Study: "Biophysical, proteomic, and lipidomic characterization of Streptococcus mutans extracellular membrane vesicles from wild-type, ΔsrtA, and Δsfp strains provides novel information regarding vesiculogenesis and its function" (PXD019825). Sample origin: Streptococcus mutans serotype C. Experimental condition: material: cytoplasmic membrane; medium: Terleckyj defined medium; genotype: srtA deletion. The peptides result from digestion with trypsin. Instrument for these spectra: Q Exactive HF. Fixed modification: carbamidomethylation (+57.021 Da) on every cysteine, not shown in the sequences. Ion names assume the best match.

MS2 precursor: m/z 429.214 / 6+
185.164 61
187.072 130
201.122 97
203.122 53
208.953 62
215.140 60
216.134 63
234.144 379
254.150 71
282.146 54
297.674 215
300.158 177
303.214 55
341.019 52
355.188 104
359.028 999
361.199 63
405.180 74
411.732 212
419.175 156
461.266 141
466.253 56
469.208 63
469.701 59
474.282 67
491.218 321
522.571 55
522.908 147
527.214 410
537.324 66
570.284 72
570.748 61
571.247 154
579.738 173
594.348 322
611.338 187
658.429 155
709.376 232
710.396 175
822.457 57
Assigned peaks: y5 (594.348); y6 (709.376); y5^2 (297.674); y7^2 (411.732); b3 (300.158); y8^2 (461.266); b2 (187.072); y6^2 (355.188); y4 (537.324); y7 (822.457); y2 (303.214); b3-H2O (282.146)
First choice: EGLMTTIHAYTGDQMVLDGPHRK (good)
Calculated monoisotopic mass: 2569.2417 Da | Share of listed intensity explained: 29% | Bonds covered: 8 of 22 | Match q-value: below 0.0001 | Order not fixed by the main ion series: E1-G2, M4-M15, P20-H21, R22-K23